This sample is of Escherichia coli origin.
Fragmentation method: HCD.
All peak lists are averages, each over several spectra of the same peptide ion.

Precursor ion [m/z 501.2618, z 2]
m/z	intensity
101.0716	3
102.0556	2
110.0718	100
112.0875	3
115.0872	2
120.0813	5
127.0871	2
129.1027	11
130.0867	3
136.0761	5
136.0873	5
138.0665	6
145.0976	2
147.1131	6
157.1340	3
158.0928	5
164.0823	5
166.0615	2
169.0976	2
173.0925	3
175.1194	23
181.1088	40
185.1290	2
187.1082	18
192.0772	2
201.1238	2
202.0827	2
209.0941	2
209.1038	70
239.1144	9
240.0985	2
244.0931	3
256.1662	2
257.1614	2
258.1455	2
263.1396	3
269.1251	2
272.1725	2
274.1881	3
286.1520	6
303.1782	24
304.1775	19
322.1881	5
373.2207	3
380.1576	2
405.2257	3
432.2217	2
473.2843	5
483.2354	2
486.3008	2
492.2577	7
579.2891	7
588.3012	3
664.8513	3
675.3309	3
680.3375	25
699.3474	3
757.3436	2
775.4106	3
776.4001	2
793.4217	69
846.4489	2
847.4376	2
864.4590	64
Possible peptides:
- HALTFEQR: 0.99
Calculated mass: 1000.5090 Da
Intensity explained: 79%
Backbone bonds with an ion: 7 of 7
Residues the ladder does not order: none
Fragment assignments: 175.12 = y1, 303.18 = y2, 432.22 = y3, 579.29 = y4, 680.34 = y5, 793.42 = y6, 864.46 = y7, 209.10 = b2, 322.19 = b3, 699.35 = b6, 158.09 = y1-NH3, 286.15 = y2-NH3, 775.41 = y6-H2O, 776.40 = y6-NH3, 846.45 = y7-H2O, 847.44 = y7-NH3, 304.18 = b3-H2O, 405.23 = b4-H2O, 181.11 = a2, 492.26 = precursor-H2O 2+, 157.13 = internal AL-CO, 185.13 = internal AL, 101.07 = Imm-Q, 102.06 = Imm-E, 110.07 = Imm-H, 112.09 = Imm-R-NH3, 120.08 = Imm-F